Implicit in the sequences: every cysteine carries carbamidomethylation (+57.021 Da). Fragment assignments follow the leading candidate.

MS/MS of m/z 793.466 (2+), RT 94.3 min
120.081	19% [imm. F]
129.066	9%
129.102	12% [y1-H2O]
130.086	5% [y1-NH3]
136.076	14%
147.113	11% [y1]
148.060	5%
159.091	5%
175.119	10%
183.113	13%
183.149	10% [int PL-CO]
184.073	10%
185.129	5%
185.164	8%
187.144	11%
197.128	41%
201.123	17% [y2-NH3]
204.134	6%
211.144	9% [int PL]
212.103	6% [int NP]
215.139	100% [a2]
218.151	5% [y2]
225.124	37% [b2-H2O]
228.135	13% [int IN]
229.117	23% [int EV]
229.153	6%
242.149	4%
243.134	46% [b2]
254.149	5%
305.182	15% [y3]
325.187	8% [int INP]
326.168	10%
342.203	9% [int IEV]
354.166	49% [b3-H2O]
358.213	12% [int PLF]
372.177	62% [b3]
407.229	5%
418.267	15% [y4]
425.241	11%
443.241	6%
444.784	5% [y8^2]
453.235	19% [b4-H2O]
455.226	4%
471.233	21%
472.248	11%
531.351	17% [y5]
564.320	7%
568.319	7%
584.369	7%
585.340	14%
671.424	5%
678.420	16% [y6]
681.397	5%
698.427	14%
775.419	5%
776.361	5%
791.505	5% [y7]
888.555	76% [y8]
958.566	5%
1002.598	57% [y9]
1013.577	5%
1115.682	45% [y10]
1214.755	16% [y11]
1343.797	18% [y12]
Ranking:
#1 EIEVINPLFLLSAK [99%]
Modifications: none
Molecular formula: C75H124N16O21
Calculated mass: 1584.9127 Da
Bonds covered: 12 of 13
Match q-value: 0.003
Neutral mass: 1584.917 Da

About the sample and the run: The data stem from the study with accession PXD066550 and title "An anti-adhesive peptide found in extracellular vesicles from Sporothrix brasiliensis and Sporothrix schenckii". The sample was sourced from Sporothrix sp. Proteolytic enzyme: trypsin. MS instrument: Orbitrap Exploris 480 | fragmentation: HCD.